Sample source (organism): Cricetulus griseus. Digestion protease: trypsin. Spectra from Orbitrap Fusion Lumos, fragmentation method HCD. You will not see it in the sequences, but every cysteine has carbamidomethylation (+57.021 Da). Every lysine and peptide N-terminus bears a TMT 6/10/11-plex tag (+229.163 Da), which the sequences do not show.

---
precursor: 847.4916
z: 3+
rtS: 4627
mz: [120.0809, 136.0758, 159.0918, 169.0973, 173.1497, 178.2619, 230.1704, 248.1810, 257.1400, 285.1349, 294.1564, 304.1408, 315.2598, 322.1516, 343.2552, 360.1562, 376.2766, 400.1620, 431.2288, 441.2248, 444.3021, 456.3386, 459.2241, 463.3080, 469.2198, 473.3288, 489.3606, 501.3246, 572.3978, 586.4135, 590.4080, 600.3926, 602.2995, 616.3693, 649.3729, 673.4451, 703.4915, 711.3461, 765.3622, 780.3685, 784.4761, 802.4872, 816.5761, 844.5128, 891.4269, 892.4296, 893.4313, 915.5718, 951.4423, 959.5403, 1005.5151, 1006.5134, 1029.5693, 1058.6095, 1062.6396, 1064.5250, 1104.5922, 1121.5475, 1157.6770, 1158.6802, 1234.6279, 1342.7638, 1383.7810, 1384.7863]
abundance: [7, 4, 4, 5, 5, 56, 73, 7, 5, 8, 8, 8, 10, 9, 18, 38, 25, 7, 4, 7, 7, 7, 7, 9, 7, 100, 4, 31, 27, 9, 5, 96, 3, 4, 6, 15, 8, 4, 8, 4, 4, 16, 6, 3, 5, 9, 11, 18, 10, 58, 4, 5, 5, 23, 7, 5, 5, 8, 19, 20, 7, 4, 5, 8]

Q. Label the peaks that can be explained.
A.
- y1 +K, 376.2766
- y2 +P, 473.3288
- y3 +L, 586.4135
- y4 +S, 673.4451
- y5 +E, 802.4872
- y6 +L, 915.5718
- y7 +F, 1062.6396
- y10 +PSH, 1383.7810
- b1 +L, 343.2552
- b2 +T, 444.3021
- b3 +G, 501.3246
- b4 +V, 600.3926
- b6 +PF, 844.5128
- b7 +D, 959.5403
- b8 +V, 1058.6095
- b9 +V, 1157.6770
- y5-H2O, 784.4761
- a1, 315.2598
- a4, 572.3978
- int HF-CO, 257.1400
- int HF, 285.1349
- int PSH-H2O, 304.1408
- int PSH, 322.1516
- int PFD, 360.1562
- int VPFD, 459.2241
- int PSHF, 469.2198
- int PSHFLE, 711.3461
- immonium F, 120.0809
- cleaved tag, 230.1704
- b9 isotope, 1158.6802

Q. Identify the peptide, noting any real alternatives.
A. LTGVPFDVVPSHFLESLPK
Match confidence: high
Apparently also in the isolation window: ADGEYWLGLQNLHLLTLK, 3+, precursor 848.16. Ions: y2 489.3606, y3 590.4080, b4 602.2995, y4 703.4915, b5 765.3622, y5 816.5761, b6 951.4423, b7 1064.5250, b8 1121.5475, b9 1234.6279